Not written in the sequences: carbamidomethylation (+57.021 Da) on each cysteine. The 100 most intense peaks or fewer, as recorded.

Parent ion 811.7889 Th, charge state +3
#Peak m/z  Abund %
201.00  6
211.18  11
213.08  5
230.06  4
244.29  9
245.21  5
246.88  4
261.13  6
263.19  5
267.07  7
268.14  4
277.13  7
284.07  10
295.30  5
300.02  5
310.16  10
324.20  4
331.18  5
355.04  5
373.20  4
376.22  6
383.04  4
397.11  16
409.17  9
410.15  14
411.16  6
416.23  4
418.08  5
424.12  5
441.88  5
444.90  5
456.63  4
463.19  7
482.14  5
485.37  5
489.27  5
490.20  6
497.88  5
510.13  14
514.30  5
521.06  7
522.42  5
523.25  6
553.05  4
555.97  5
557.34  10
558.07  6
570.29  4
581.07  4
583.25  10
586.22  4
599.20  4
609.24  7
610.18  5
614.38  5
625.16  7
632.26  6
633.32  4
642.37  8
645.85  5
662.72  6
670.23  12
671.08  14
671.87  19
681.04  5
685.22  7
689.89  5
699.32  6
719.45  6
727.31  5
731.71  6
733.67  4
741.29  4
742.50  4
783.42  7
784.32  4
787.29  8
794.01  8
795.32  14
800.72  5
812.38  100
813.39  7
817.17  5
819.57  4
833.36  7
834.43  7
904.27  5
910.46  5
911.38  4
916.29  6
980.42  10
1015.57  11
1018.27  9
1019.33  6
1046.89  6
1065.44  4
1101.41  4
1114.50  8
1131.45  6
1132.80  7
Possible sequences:
#1 FFDFIIPVIPIINASNSGDILK (confidence 0.99)
Modifications: none; Elemental formula: C117H181N25O31; Calculated mass: 2432.3355 Da; Precursor mass error: +3.8 ppm; Bonds covered: 11 of 21; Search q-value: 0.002; From protein: Uncharacterized membrane protein YobI (yobI, O34784); Position in protein: 316-337; Protein's organism: Bacillus subtilis
Ion assignments: y13(2+) (671.87); b3 (410.15); b5 (670.23); b4 (557.34); y10 (1018.27); y8 (833.36); b6 (783.42); a2 (267.07); y11 (1131.45); y6 (632.26); y10 M+1 (1019.33); y9 (904.27); y3 (373.20); b6 M+1 (784.32)

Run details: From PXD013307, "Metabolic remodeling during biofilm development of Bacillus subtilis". Source organism: Bacillus subtilis subsp. subtilis NCIB 3610 = ATCC 6051 = DSM 10. Recorded for this sample: strain: NCIB 3610; material: pellicle biofilm cells; time: 32 h. The protein sample was treated with trypsin for digestion. For these spectra the fragmentation method was HCD. Fragment tolerance: 0.5 m/z.